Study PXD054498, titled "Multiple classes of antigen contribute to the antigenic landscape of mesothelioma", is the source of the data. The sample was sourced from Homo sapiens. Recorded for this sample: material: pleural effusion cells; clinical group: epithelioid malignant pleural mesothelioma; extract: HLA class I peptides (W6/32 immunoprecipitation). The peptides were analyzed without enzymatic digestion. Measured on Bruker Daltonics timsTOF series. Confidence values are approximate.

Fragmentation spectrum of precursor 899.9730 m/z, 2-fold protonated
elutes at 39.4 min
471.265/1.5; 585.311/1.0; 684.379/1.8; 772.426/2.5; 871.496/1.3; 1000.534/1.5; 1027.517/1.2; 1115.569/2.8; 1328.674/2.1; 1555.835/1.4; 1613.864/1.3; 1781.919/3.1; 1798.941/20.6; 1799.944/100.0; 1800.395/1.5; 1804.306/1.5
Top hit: WGKVNVDEVGGEALGRL
Posterior probability: 90%
Error: -3.3 ppm; Species: Homo sapiens; Neutral mass: 1797.931 Da; Stretches of unproven order: W1-G2, K3-V4, G10-L17
Peak assignments:
471.265/1.5 (b(4)); 585.311/1.0 (b(5)); 684.379/1.8 (b(6)); 772.426/2.5 (y(8)); 871.496/1.3 (y(9)); 1000.534/1.5 (y(10)); 1027.517/1.2 (b(9)); 1115.569/2.8 (y(11)); 1328.674/2.1 (y(13)); 1555.835/1.4 (y(15)); 1613.864/1.3 (?); 1781.919/3.1 (?); 1798.941/20.6 (p); 1799.944/100.0 (?); 1800.395/1.5 (?); 1804.306/1.5 (?)